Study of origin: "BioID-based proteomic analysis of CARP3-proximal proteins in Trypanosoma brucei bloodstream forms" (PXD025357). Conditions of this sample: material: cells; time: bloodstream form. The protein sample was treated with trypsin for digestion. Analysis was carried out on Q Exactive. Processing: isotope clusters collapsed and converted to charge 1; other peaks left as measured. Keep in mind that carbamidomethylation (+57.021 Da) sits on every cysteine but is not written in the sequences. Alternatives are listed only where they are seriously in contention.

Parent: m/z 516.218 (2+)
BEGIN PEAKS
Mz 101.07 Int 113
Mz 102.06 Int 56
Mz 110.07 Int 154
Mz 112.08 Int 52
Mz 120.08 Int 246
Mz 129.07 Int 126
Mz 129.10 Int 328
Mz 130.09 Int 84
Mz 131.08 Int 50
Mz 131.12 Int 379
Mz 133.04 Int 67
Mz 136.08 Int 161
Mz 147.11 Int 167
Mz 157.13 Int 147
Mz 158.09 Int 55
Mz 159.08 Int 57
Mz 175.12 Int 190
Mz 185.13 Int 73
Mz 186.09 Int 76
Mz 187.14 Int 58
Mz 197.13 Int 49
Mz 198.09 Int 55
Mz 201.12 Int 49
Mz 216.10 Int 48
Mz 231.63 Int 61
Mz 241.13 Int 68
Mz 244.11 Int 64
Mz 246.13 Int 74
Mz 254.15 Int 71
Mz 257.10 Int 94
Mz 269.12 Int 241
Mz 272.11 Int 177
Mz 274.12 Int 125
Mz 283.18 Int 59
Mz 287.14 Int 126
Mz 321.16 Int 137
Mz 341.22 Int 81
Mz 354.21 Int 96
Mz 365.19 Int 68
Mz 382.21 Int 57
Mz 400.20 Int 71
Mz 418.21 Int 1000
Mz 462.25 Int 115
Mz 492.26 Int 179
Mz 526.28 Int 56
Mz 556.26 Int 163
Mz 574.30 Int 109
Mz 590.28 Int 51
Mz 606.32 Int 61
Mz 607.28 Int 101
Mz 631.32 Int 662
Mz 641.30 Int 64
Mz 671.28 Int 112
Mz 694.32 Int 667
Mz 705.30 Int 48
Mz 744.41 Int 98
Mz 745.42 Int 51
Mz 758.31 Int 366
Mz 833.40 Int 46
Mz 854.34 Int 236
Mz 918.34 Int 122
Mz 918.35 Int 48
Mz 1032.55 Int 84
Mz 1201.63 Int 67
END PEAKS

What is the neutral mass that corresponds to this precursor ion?
Neutral mass: 1030.421 Da; formula: (m/z − 1.00728) × 2.

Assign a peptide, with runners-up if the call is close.
* LCSDSFM[Oxidation]R (firm)

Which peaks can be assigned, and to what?
Imm-F 120.08, Imm-C(cam) 133.04, y1-NH3 158.09, y1 175.12, a2 246.13, b2 274.12, y4-CH4SO 492.26, y4 556.26, y5-CH4SO 607.28, y5 671.28, y6-CH4SO 694.32, y6 758.31, y7-CH4SO 854.34, y7 918.34